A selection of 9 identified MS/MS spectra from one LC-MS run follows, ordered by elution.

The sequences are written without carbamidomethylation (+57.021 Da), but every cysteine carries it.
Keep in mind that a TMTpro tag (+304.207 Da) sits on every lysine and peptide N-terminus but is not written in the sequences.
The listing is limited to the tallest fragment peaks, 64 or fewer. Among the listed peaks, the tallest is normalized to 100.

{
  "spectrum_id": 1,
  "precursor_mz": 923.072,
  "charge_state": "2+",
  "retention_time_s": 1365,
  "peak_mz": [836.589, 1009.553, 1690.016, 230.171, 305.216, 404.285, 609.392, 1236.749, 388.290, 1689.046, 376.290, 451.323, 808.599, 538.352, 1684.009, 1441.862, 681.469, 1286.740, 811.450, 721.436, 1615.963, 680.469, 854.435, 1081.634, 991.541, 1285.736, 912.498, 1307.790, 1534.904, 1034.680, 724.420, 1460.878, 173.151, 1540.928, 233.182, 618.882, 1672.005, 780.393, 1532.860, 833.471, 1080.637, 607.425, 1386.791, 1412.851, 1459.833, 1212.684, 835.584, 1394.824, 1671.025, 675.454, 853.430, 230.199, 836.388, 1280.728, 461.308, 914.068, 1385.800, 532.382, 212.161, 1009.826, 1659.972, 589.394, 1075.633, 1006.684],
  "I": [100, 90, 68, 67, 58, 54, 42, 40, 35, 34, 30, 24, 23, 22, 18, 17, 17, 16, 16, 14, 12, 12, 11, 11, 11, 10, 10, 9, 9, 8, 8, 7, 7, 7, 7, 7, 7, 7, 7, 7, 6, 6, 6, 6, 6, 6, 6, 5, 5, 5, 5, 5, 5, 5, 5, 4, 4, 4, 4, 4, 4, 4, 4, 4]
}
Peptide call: VKPTSDASK
Confidence: 99%
Modified residues: only the fixed ones | Theoretical neutral mass: 1844.1189 Da | Protein's organism: Mus musculus
Assigned peaks:
305.22 → cleaved tag
376.29 → a1
404.29 → b1
451.32 → y1
538.35 → y2
609.39 → y3
618.88 → b6 2+
721.44 → y8 2+
724.42 → y4
808.60 → a2
811.45 → y5
836.59 → b2
912.50 → y6
914.07 → prec-H2O 2+
991.54 → y7-H2O
1009.55 → y7
1034.68 → b4
1236.75 → b6
1307.79 → b7
1394.82 → b8
1441.86 → y8

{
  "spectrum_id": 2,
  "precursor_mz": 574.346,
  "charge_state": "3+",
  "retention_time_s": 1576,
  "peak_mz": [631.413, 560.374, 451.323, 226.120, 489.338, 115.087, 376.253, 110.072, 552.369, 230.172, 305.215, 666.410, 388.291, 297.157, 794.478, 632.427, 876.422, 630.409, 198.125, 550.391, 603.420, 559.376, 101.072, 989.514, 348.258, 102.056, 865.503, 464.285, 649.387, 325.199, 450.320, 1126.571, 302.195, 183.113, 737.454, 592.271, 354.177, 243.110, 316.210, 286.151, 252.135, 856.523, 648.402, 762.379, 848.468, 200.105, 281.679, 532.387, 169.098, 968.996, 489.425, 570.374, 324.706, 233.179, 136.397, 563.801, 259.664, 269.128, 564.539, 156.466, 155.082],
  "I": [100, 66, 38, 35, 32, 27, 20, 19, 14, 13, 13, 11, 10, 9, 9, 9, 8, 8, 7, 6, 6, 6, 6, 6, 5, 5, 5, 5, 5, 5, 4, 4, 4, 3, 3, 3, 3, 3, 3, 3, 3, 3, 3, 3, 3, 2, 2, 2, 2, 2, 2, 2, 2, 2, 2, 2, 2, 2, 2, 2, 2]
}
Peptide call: AIAAPQAGANTK
Confidence: 99%
Modified residues: only the fixed ones | Theoretical neutral mass: 1720.0129 Da | Protein's organism: Mus musculus
Assigned peaks:
101.07 → imm. Q
169.10 → AP internal
198.13 → PQ-CO internal
200.11 → QA internal
226.12 → PQ internal
243.11 → GAN internal
297.16 → APQ internal
305.22 → cleaved tag
324.71 → y3-H2O 2+
325.20 → y3-NH3 2+
348.26 → a1
354.18 → PQAG internal
376.25 → b1
451.32 → y1
489.34 → b2
532.39 → a3
552.37 → y2
560.37 → b3
603.42 → a4
631.41 → b4
648.40 → y3-H2O
649.39 → y3-NH3
666.41 → y3
737.45 → y4
794.48 → y5
856.52 → b6
865.50 → y6

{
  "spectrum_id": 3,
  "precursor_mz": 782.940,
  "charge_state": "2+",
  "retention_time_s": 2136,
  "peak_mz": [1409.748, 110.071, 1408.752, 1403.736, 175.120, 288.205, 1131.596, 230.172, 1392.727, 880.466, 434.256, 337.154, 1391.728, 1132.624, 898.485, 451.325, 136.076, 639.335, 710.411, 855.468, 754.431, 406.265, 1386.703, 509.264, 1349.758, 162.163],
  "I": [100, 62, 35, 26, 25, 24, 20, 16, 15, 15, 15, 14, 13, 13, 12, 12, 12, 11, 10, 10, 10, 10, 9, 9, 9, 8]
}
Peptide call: EYLTSHLEIR
Confidence: 99%
Modified residues: only the fixed ones | Theoretical neutral mass: 1563.8581 Da | Protein's organism: Mus musculus
Assigned peaks:
110.07 → imm. H
136.08 → imm. Y
175.12 → y1
288.21 → y2
406.27 → a1
434.26 → b1
509.26 → b6-H2O 2+
639.34 → b8 2+
710.41 → b3
754.43 → y6
855.47 → y7
880.47 → b5-H2O
898.49 → b5
1131.60 → y9

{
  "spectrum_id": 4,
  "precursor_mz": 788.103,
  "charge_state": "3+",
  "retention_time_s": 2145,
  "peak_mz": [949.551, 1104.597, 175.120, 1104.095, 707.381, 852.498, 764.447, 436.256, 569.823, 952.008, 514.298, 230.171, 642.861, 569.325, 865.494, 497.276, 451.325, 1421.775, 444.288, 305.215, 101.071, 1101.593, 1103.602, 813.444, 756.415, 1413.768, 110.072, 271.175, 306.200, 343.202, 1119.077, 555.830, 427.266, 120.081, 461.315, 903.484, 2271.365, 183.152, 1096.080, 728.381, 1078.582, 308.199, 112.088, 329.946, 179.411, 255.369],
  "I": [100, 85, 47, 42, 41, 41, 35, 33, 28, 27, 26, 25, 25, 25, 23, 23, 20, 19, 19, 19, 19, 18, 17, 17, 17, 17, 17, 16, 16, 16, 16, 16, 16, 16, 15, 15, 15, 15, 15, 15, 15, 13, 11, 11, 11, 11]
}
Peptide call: RPPPEQQFEPPLQPLER
Confidence: 90%
Modified residues: only the fixed ones | Theoretical neutral mass: 2361.2766 Da | Protein's organism: Mus musculus
Assigned peaks:
101.07 → imm. Q
112.09 → imm. R-NH3
120.08 → imm. F
175.12 → y1
271.18 → b2-NH3 2+
305.22 → cleaved tag
308.20 → PPL internal
436.26 → PPLQ internal
461.32 → b1
497.28 → y4-NH3
514.30 → y4
569.33 → b7 2+
569.82 → b7 2+ isotope
642.86 → b8 2+
707.38 → b9 2+
852.50 → y7
949.55 → y8
1078.58 → y9
1413.77 → b9

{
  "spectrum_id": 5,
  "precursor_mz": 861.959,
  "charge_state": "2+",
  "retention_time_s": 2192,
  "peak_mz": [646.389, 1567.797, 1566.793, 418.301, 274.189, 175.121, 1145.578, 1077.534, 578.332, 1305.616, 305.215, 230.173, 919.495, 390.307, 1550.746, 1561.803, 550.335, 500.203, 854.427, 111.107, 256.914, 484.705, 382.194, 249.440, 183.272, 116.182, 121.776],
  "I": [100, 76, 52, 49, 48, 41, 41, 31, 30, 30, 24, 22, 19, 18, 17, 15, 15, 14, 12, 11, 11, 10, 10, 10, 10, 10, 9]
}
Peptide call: LCPEASDIATSVR
Confidence: 99%
Modified residues: only the fixed ones | Theoretical neutral mass: 1721.8943 Da | Protein's organism: Mus musculus
Assigned peaks:
175.12 → y1
274.19 → y2
305.22 → cleaved tag
390.31 → a1
418.30 → b1
500.20 → PEASD internal
550.34 → a2
578.33 → b2
646.39 → y6
919.50 → y9
1077.53 → b7
1145.58 → y11
1305.62 → y12

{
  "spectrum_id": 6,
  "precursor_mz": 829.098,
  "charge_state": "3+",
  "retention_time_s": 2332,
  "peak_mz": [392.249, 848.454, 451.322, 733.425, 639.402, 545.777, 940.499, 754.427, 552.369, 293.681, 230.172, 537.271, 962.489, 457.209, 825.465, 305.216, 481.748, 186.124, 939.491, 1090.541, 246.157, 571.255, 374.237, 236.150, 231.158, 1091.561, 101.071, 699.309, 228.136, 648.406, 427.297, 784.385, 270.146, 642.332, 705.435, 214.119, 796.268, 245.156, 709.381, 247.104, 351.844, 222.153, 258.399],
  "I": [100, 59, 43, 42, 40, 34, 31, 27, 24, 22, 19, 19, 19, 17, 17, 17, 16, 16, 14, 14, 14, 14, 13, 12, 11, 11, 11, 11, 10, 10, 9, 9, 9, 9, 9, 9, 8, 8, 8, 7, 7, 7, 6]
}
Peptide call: SPPFDNQLNVEDADSTK
Confidence: 99%
Modified residues: only the fixed ones | Theoretical neutral mass: 2484.2629 Da | Protein's organism: Mus musculus
Assigned peaks:
101.07 → imm. Q
186.12 → NV-CO internal
214.12 → NV internal
228.14 → LN internal
305.22 → cleaved tag
392.25 → b1
451.32 → y1
457.21 → PPFD internal
552.37 → y2
571.26 → PPFDN internal
639.40 → y3
699.31 → PPFDNQ internal
733.43 → b4
754.43 → y4
825.47 → y5
848.45 → b5
940.50 → y6
962.49 → b6
1090.54 → b7

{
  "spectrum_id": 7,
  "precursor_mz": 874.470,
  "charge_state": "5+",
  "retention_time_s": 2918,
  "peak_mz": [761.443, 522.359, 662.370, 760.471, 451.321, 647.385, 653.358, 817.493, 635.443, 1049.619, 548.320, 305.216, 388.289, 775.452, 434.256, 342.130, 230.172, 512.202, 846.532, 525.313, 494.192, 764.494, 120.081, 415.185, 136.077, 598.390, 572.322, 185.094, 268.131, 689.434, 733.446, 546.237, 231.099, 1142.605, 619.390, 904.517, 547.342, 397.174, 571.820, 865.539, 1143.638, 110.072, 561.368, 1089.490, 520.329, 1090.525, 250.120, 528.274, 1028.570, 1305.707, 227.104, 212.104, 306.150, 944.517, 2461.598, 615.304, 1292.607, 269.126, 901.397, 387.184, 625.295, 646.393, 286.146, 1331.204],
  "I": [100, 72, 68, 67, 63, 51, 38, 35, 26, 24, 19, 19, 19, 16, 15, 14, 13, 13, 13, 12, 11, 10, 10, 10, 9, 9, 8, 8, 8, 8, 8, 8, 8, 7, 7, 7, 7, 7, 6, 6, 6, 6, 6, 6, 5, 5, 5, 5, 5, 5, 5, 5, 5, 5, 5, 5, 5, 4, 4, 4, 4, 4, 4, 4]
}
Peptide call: GWVLGPNNYYSFASQQQKPEDSTIPSTELAK
Confidence: 90%
Modified residues: only the fixed ones | Theoretical neutral mass: 4367.2896 Da | Protein's organism: Mus musculus
Assigned peaks:
120.08 → imm. F
136.08 → imm. Y
185.09 → PS internal
212.10 → PN internal
227.10 → PE internal
231.10 → TE internal
269.13 → GPN internal
305.22 → cleaved tag
342.13 → PED internal
415.19 → PSTE internal
451.32 → y1
520.33 → a2
522.36 → y2
525.31 → y7 2+
548.32 → b2
561.37 → QK internal
619.39 → a3
635.44 → y3
647.39 → b3
689.43 → QQK internal
760.47 → b4
764.49 → y4
817.49 → b5
865.54 → y5
1049.62 → y7
1305.71 → b9

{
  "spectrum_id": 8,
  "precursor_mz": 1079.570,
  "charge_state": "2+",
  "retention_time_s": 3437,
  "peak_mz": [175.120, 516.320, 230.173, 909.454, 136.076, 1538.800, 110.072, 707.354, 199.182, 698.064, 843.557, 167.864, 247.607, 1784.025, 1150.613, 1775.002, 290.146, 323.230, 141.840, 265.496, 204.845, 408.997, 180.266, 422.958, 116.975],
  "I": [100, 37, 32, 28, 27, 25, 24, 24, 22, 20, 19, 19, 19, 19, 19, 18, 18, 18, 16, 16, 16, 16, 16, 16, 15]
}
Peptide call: GEESTTTNYLIELIDR
Confidence: 90%
Modified residues: only the fixed ones | Theoretical neutral mass: 2157.1126 Da | Protein's organism: Mus musculus
Assigned peaks:
136.08 → imm. Y
175.12 → y1
290.15 → y2
516.32 → y4
707.35 → b4
909.45 → b6
1538.80 → y13

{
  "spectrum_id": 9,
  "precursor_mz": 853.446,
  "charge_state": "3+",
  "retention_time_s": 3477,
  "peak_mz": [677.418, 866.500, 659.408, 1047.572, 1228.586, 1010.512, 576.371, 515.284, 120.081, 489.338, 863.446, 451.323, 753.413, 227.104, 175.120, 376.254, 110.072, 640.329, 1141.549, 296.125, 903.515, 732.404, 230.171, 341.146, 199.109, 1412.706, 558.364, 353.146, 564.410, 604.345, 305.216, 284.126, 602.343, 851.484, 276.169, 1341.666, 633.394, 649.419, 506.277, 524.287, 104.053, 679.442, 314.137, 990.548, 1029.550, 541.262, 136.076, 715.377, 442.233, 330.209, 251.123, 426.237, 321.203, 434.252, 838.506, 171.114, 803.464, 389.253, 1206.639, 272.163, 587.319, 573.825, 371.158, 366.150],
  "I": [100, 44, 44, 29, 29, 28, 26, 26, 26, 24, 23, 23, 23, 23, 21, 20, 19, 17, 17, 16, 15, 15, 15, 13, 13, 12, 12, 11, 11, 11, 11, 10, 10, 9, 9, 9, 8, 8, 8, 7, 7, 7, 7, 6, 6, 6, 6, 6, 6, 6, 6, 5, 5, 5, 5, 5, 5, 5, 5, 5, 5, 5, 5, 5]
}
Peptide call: ALSTPESGVALSMFMQNTLTR
Confidence: 90%
Modified residues: only the fixed ones | Theoretical neutral mass: 2557.3205 Da | Protein's organism: Mus musculus
Assigned peaks:
104.05 → imm. M
120.08 → imm. F
171.11 → VA internal
175.12 → y1
199.11 → TP internal
227.10 → PE internal
272.16 → ALS internal
276.17 → y2
296.13 → PES-H2O internal
305.22 → cleaved tag
314.14 → PES internal
366.15 → SMF internal
371.16 → PESG internal
376.25 → b1
389.25 → y3
489.34 → b2
541.26 → PESGVA internal
558.36 → b3-H2O
576.37 → b3
587.32 → y5-NH3
604.35 → y5
649.42 → a4
659.41 → b4-H2O
677.42 → b4
715.38 → y6-NH3
732.40 → y6
863.45 → y7
903.52 → b6
990.55 → b7
1010.51 → y8
1029.55 → b8-H2O
1047.57 → b8
1141.55 → y9
1228.59 → y10
1341.67 → y11
1412.71 → y12

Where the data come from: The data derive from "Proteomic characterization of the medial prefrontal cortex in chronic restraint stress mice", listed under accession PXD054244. The sample analysed here came from Mus musculus. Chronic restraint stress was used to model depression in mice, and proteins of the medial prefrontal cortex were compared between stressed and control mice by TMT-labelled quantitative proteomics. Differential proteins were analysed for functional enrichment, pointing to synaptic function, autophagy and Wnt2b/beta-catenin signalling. Conditions of this sample: material: medial prefrontal cortex. Protein digestion was performed with trypsin. The data come from Orbitrap Fusion Lumos.